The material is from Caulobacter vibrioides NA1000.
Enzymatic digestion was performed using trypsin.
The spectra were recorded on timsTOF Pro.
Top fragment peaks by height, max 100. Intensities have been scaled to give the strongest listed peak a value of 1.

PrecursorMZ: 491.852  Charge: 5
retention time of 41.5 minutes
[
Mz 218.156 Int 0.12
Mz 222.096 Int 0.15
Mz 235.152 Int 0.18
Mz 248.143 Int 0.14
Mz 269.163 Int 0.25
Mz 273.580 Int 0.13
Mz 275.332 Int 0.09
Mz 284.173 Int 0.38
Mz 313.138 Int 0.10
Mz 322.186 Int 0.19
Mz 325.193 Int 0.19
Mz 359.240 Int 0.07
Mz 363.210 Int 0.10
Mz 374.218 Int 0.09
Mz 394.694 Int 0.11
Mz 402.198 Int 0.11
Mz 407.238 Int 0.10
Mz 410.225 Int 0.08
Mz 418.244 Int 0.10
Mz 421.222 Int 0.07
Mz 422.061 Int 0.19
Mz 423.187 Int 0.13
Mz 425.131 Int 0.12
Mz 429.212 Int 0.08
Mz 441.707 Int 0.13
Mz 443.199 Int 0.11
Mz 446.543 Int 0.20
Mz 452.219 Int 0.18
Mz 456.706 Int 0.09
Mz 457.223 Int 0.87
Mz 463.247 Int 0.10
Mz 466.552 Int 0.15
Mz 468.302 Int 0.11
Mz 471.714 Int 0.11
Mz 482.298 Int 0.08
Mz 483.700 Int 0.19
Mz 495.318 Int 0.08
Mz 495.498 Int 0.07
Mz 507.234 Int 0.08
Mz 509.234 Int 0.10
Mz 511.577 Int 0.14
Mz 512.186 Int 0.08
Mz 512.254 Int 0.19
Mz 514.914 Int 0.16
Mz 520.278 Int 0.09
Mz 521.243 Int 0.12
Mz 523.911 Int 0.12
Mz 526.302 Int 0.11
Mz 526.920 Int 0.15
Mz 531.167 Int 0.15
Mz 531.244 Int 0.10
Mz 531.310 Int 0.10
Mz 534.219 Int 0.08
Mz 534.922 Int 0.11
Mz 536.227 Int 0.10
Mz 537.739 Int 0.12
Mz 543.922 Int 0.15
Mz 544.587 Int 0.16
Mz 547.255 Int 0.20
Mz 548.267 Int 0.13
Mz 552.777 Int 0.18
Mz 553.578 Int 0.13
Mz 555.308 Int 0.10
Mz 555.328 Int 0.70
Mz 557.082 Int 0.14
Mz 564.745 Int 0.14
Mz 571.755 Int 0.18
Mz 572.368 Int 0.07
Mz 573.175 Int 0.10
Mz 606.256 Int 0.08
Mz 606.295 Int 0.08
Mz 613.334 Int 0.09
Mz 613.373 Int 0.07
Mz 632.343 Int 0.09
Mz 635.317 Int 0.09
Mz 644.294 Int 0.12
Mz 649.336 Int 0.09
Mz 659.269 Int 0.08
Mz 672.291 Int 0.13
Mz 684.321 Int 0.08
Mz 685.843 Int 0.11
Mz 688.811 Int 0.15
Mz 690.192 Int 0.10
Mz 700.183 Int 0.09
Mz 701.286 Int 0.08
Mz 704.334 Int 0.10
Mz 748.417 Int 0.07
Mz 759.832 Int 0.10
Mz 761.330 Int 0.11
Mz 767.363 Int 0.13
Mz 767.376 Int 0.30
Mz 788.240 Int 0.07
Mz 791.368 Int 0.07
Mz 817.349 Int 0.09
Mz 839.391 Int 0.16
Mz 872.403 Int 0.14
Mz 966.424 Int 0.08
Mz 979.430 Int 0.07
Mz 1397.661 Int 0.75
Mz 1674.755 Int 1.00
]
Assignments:
mz,ion
269.163,y5-H2O++
284.173,y2
322.186,int. ALH
325.193,b3
466.552,b11+++
468.302,y4
555.328,y5
1397.661,b11
1674.755,b13
Possible identities: {"RPAYDKDREEHYNLISALHK": "90%"}
Modified residues: none; Explained intensity: 25%; Backbone bonds with an ion: 6 of 19; Organism: Caulobacter vibrioides; Observed mass: 2454.224 Da; Residues the ladder does not order: R1-A3, Y4-H11, Y12-N13, A17-L18, H19-K20